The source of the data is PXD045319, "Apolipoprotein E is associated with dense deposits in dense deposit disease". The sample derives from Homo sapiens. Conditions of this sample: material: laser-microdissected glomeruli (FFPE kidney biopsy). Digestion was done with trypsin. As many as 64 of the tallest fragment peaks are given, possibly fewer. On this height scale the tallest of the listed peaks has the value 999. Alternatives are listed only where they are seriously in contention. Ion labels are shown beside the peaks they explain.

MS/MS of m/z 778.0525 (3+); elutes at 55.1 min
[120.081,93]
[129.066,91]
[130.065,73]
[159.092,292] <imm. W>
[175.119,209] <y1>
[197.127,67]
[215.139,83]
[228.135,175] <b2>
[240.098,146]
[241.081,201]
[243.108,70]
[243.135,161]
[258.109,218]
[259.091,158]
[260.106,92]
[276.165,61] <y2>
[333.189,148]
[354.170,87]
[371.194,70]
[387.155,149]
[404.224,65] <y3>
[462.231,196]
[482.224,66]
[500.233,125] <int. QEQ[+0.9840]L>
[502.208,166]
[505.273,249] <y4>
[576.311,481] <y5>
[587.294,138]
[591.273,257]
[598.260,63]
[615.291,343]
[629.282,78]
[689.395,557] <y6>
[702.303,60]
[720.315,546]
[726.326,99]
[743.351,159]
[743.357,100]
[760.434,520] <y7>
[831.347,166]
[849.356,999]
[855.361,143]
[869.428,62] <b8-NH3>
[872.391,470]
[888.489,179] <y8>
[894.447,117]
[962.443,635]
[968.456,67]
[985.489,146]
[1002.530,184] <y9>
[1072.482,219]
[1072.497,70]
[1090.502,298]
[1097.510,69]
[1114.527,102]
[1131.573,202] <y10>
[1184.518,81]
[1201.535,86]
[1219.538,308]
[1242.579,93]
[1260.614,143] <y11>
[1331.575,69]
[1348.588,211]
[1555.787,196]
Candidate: VQEQ[+0.9840]LSSLWEENQALATQTR (90%)
Mods: deamidation on Q4
Calculated monoisotopic mass: 2331.1343 Da
Organism: Homo sapiens
Measured neutral mass: 2331.136 Da